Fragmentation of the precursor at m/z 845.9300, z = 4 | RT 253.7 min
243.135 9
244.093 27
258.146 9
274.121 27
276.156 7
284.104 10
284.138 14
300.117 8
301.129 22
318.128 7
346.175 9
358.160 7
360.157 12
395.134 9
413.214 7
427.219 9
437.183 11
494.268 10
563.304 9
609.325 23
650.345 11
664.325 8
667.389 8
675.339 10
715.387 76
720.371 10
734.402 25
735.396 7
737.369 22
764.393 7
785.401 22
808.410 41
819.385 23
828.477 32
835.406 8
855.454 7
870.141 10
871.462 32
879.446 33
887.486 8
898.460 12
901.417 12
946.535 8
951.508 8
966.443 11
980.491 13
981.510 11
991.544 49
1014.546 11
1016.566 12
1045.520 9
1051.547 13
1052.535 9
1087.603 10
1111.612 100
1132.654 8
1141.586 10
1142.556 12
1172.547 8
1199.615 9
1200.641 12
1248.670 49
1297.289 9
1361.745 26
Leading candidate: EVENWN(deam)PLTDTVPIHSWIHPWLPLMQAR, weak; alternatively EVEN(deam)WNPLTDTVPIHSWIHPWLPLMQAR, very weak; alternatively EVENWNPLTDTVPIHSWIHPWLPLMQAR via the M+1 peak, very weak
Taxon: Homo sapiens; Measured neutral mass: 3379.691 Da
Annotation (first sequence):
int TDT-H2O 300.12
int TDT 318.13
b3 358.16
int N(deam)PLT 427.22
y6 715.39
int PIHSWI 734.40
y7 828.48
y22³⁺ 870.14
y16²⁺ 991.54
y8 1014.55
y26³⁺ 1051.55
y9 1111.61
y20²⁺ 1199.62
y10 1248.67
y11 1361.75

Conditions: The sample under study is from Homo sapiens. Sample conditions: material: colon mucosa biopsy (sigmoid); clinical group: healthy control; method: nanoLC C18, Q Exactive Plus, positive DDA, label-free. Protein cleavage by trypsin. Fragmentation method: HCD.